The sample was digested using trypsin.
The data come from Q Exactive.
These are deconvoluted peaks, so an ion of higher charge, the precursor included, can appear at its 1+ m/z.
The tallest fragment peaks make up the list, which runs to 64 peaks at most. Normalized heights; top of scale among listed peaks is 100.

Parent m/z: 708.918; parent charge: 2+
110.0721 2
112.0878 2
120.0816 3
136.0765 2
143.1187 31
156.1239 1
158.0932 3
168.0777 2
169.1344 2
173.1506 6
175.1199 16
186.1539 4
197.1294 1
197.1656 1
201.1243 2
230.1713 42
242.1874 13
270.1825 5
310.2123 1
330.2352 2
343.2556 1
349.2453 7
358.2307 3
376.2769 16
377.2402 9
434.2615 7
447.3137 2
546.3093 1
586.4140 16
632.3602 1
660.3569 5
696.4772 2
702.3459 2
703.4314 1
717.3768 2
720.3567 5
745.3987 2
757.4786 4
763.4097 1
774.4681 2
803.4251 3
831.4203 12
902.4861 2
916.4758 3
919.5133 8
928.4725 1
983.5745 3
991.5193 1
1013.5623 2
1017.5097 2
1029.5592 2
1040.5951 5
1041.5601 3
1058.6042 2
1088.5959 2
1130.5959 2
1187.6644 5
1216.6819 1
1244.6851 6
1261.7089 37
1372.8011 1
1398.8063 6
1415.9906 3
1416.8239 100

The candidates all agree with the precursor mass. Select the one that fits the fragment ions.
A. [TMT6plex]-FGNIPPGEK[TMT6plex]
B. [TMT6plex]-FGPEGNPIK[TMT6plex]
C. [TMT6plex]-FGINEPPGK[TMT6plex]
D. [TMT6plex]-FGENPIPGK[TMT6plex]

Candidate B. Ion types: b and y; matched: 6 for A, 12 for B, 6 for C and 6 for D.

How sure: 99%
Peak labels: y1 = 376.2769 | y3 = 586.4140 | y5 = 757.4786 | y7 = 983.5745 | y8 = 1040.5951 | b1 = 377.2402 | b2 = 434.2615 | b4 = 660.3569 | b5 = 717.3768 | b6 = 831.4203 | b7 = 928.4725 | b8 = 1041.5601 | a1 = 349.2453 | a4 = 632.3602 | a6 = 803.4251 | a8 = 1013.5623 | precursor = 1416.8239 | imm(F) = 120.0816 | intact tag = 230.1713